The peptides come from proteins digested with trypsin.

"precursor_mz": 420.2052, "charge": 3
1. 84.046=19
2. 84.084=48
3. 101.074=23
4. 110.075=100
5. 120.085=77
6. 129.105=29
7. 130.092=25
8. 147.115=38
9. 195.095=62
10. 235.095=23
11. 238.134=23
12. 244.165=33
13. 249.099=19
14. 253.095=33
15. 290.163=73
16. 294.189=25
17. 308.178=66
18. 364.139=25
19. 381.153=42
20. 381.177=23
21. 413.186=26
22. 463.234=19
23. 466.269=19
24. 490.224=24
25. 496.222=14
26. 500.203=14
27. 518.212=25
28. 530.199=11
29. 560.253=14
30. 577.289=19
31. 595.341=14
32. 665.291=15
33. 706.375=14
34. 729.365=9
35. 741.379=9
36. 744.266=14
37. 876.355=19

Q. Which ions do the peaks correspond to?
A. y1 (147.12), y2 (294.19), y4 (466.27), y6 (741.38), b2 (253.10), b3 (381.15), b4 (518.21), b5 (665.29), y1-H2O (129.11), y5-NH3 (577.29), b4-H2O (500.20), immonium Q-NH3 (84.05)

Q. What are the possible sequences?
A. DHQHFQTAFK, confident

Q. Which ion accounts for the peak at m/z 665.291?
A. m/z 665.291, ion b5, the first 5 residues (DHQHF), charge 1+.

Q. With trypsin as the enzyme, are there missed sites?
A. Zero missed sites.